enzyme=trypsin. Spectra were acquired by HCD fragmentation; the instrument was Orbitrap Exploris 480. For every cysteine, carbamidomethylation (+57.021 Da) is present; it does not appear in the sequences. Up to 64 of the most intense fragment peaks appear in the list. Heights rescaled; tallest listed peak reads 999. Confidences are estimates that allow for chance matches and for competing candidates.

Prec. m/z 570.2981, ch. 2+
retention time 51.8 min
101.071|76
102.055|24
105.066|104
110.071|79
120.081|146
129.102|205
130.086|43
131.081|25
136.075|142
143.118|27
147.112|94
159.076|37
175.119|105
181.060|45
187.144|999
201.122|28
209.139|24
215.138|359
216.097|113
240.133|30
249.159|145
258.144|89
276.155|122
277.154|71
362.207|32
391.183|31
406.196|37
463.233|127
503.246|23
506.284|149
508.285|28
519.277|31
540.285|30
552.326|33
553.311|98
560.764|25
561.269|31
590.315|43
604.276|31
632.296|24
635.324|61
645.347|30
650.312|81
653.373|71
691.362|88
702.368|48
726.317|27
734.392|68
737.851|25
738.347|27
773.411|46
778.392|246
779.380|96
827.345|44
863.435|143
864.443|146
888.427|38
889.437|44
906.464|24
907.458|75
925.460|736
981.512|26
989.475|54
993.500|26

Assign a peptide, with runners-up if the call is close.
1. YLEVEPPHR - 95%

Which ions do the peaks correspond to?
102.055: imm. E
110.071: imm. H
136.075: imm. Y
175.119: y1
249.159: a2
277.154: b2
406.196: b3
506.284: y4
635.324: y5
734.392: y6
863.435: y7
864.443: y7 isotope
Probably co-isolated: SQQGVSMTDAGHAVYR (3+, m/z 569.60): b2 216.097, y4 508.285, y5 645.347, y6 702.368, y8 888.427, y9 989.475